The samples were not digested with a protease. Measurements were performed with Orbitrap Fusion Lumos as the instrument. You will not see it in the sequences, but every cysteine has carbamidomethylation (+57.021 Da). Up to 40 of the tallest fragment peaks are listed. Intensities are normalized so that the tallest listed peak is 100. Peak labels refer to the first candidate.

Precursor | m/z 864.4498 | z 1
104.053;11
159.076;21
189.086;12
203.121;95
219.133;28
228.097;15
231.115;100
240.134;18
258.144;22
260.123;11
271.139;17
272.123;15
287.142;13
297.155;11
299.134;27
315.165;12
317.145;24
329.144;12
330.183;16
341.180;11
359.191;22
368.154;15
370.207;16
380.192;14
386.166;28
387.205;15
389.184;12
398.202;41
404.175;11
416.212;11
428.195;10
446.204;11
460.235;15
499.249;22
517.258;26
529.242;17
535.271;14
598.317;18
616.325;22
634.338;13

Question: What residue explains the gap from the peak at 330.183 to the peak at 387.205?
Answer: It works out to 57.022, which fits glycine (G) (residue mass 57.021).

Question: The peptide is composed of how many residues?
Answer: 9 amino acid residues.

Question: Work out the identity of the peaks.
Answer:
- immonium M, 104.053
- internal GT, 159.076
- internal TS, 189.086
- a2, 203.121
- y2, 219.133
- b2, 231.115
- internal VGT-H2O, 240.134
- internal VGT, 258.144
- internal TGT, 260.123
- internal VGTG, 315.165
- internal GTGT, 317.145
- b3, 330.183
- y4-H2O, 359.191
- b4, 387.205
- y5-H2O, 460.235
- y6-H2O, 517.258
- y6, 535.271
- y7-H2O, 616.325
- y7, 634.338

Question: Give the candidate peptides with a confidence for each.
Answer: MVVGTGTSL - high, 99%